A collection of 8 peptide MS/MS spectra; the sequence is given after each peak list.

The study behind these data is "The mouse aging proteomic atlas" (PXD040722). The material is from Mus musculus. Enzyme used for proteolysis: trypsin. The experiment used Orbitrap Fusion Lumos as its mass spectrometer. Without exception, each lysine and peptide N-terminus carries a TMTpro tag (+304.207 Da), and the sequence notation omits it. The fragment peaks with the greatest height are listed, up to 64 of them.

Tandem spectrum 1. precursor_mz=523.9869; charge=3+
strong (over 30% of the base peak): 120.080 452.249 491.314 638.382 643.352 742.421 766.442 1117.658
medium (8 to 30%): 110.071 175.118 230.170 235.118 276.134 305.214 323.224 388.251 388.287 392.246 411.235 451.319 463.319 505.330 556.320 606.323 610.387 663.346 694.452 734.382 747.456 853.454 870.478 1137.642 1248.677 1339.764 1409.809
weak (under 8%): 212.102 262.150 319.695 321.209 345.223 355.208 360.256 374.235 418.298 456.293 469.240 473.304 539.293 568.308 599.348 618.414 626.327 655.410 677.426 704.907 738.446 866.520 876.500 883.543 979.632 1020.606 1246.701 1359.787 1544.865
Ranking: {"LSLEESRK": "fairly high, 90%"}
Elemental formula: C56[13C]14H122N14[15N]4O21
Monoisotopic mass: 1568.9383 Da
Error: +0.4 ppm
Share of listed intensity explained: 10%
Cleavages seen: 6 of 7
Taxon: Mus musculus
Explained peaks:
ion	m/z
intact tag	305.214
b1	418.298
y1	451.319
b2	505.330
b3	618.414
y3-NH3	677.426
y3	694.452
b4	747.456
b5	876.500

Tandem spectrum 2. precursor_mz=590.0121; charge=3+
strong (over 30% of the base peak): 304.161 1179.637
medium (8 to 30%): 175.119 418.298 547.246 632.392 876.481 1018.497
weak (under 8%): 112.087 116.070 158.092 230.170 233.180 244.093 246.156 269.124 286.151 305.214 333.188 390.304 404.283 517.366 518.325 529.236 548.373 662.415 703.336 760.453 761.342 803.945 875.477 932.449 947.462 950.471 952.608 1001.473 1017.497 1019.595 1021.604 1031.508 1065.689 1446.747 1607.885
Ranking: {"KSQLPGSESAR": "fairly high, 90%"}
Elemental formula: C63[13C]14H132N18[15N]4O24
Monoisotopic mass: 1767.0136 Da
Error: +0.5 ppm
Share of listed intensity explained: 11%
Cleavages seen: 6 of 10
Taxon: Mus musculus
Explained peaks:
ion	m/z
imm(R-NH3)	112.087
y1-NH3	158.092
y1	175.119
y2	246.156
intact tag	305.214
y3	333.188
y7	703.336
b3	952.608
y10	1031.508
b4	1065.689

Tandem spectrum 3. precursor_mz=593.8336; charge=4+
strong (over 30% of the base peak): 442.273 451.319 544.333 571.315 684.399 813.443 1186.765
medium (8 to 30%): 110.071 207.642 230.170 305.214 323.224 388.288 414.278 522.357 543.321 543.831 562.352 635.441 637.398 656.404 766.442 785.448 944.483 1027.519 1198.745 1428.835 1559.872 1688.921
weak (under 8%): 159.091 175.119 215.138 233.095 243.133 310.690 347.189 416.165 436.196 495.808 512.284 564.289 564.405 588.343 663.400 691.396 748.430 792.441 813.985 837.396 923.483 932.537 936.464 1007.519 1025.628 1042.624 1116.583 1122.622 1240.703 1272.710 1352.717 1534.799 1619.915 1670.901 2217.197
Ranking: {"HEIEMTEKEWK": "high, 99%"}
Elemental formula: C88[13C]21H173N19[15N]6O30S
Monoisotopic mass: 2371.3028 Da
Error: +1.1 ppm
Share of listed intensity explained: 62%
Cleavages seen: 9 of 10
Taxon: Mus musculus
Explained peaks:
ion	m/z
imm(H)	110.071
imm(W)	159.091
internal-EI-CO	215.138
internal-MT	233.095
internal-EI	243.133
intact tag	305.214
y2-NH3^2	310.690
a1	414.278
b1	442.273
y1	451.319
a2	543.321
internal-EK	562.352
b2	571.315
y2	637.398
a3	656.404
internal-TEK	663.400
b3	684.399
internal-EKE	691.396
y3-H2O	748.430
y3	766.442
a4	785.448
internal-TEKE	792.441
b4	813.443
b5	944.483
b6-H2O	1027.519
y4	1198.745
y6	1428.835
y7	1559.872
y8-H2O	1670.901
y8	1688.921

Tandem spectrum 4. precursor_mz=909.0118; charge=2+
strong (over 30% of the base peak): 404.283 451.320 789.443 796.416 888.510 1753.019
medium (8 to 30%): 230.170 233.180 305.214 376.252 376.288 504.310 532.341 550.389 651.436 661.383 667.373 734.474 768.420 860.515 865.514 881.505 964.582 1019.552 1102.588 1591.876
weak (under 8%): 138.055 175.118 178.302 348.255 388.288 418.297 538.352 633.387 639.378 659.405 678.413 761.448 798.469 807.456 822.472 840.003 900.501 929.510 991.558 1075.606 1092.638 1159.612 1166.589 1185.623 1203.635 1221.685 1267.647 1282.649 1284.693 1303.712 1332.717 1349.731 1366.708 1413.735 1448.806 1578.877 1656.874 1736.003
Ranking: {"VQEQVMM(+15.99)TVK": "high, 99%"}
Elemental formula: C66[13C]14H139N15[15N]4O23S2
Monoisotopic mass: 1816.0084 Da
Error: +0.4 ppm
Share of listed intensity explained: 50%
Cleavages seen: 9 of 9
Taxon: Mus musculus
Explained peaks:
ion	m/z
intact tag	305.214
a1	376.288
b1	404.283
y1	451.320
b2	532.341
y2	550.389
a3	633.387
y3	651.436
b3	661.383
y4-CH4SO	734.474
a4	761.448
b4	789.443
y4	798.469
a5	860.515
y5-CH4SO	865.514
b5	888.510
precursor-NH3^2	900.501
y5	929.510
y6-CH4SO	964.582
a6	991.558
b6	1019.552
y7-CH4SO	1092.638
b7-CH4SO	1102.588
b7	1166.589
b8-CH4SO	1203.635
y8-CH4SO	1221.685
b9	1366.708
y9	1413.735

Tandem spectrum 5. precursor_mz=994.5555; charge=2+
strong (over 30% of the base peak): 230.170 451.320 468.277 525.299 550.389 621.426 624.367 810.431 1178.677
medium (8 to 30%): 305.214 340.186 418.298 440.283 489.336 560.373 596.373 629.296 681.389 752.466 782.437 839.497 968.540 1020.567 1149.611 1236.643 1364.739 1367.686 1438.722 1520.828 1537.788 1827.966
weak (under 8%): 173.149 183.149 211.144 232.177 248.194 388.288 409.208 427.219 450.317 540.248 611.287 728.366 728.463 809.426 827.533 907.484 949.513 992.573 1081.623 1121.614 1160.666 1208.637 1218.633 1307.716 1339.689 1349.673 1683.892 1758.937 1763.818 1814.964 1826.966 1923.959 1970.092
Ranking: {"YGVGEPLESMAVK": "high, 99%"}
Elemental formula: C77[13C]14H148N16[15N]4O26S
Monoisotopic mass: 1987.0945 Da
Error: +1.0 ppm
Share of listed intensity explained: 83%
Cleavages seen: 12 of 12
Taxon: Mus musculus
Explained peaks:
ion	m/z
internal-PL-CO	183.149
internal-PL	211.144
intact tag	305.214
internal-EPL	340.186
internal-PLES	427.219
a1	440.283
y1	451.320
b1	468.277
b2	525.299
y2	550.389
a3	596.373
y3	621.426
b3	624.367
internal-PLESMA	629.296
b4	681.389
y4	752.466
a5	782.437
b5	810.431
y5	839.497
b6	907.484
y6	968.540
a7	992.573
b7	1020.567
y7	1081.623
a8	1121.614
b8	1149.611
y8-H2O	1160.666
y8	1178.677
b9-H2O	1218.633
b9	1236.643
y9	1307.716
a10	1339.689
b10-H2O	1349.673
y10	1364.739
b10	1367.686
b11	1438.722
y12	1520.828
b12	1537.788

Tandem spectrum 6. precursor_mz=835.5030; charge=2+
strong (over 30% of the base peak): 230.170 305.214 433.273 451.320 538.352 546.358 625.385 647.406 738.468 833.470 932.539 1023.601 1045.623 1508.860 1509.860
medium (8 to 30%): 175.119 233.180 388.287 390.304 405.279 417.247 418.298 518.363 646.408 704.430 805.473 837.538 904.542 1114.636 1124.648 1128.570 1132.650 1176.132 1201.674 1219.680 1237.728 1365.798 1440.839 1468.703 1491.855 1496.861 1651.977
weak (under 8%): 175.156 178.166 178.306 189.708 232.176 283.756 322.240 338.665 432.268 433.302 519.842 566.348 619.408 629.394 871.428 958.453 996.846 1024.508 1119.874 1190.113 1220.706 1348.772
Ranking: {"QLTGEVISSK": "high, 99%"}
Elemental formula: C61[13C]14H130N14[15N]4O23
Monoisotopic mass: 1668.9907 Da
Error: +0.4 ppm
Share of listed intensity explained: 66%
Cleavages seen: 9 of 9
Taxon: Mus musculus
Explained peaks:
ion	m/z
intact tag	305.214
a1	405.279
b1	433.273
y1	451.320
a2	518.363
y2	538.352
b2	546.358
a3	619.408
y3	625.385
b3-H2O	629.394
b3	647.406
b4	704.430
y4	738.468
a5	805.473
b5	833.470
y5	837.538
a6	904.542
b6	932.539
y7	1023.601
b7	1045.623
b8-H2O	1114.636
y8	1124.648
b8	1132.650
b9-H2O	1201.674
b9	1219.680
y9-NH3	1220.706
y9	1237.728

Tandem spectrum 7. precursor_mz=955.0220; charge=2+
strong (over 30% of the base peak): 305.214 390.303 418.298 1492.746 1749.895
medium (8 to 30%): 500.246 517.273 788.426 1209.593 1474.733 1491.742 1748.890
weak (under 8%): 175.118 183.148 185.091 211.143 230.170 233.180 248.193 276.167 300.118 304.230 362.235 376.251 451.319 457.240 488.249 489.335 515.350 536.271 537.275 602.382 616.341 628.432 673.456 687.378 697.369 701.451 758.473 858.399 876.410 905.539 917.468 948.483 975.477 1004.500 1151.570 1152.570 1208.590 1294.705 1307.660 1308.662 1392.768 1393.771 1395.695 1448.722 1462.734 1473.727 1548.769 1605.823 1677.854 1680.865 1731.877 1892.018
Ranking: {"LPSVGFSETAVPGSTR": "high, 99%"}
Elemental formula: C78[13C]7H138N20[15N]2O27
Monoisotopic mass: 1908.0277 Da
Error: +0.9 ppm
Share of listed intensity explained: 52%
Cleavages seen: 13 of 15
Taxon: Mus musculus
Explained peaks:
ion	m/z
y1	175.118
internal-PS	185.091
y2	276.167
intact tag	305.214
a1	390.303
b1	418.298
internal-PSVGF	488.249
y5-NH3	500.246
b2	515.350
y5	517.273
b3	602.382
y6	616.341
a4	673.456
y7	687.378
b4	701.451
b5	758.473
y8	788.426
b6	905.539
y9	917.468
y10	1004.500
y11	1151.570
y12	1208.590
y13	1307.660
b11	1392.768
y15-H2O	1473.727
y15	1491.742

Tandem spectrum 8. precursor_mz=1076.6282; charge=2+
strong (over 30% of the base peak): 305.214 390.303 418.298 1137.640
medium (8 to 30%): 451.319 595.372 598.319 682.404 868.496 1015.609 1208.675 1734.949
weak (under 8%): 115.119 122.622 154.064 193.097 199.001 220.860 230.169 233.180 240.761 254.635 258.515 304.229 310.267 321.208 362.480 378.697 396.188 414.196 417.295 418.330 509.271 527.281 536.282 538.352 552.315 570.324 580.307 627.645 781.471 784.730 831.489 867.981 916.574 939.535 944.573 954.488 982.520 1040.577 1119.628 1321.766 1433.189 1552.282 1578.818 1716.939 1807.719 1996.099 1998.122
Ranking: {"IPGTGTLAPTASVSGSK": "high, 99%"}
Elemental formula: C82[13C]14H164N20[15N]4O30
Monoisotopic mass: 2151.2396 Da
Error: +1.0 ppm
Share of listed intensity explained: 78%
Cleavages seen: 12 of 16
Taxon: Mus musculus
Explained peaks:
ion	m/z
intact tag	305.214
a1	390.303
internal-PGTGT	414.196
b1	418.298
y1	451.319
internal-PGTGTL	527.281
y2	538.352
y3	595.372
y4	682.404
y5	781.471
b6	831.489
y16^2	867.981
y6	868.496
a7	916.574
y7	939.535
b7	944.573
b8	1015.609
y8	1040.577
y9-H2O	1119.628
y9	1137.640
y10	1208.675
y11	1321.766
y16-H2O	1716.939
y16	1734.949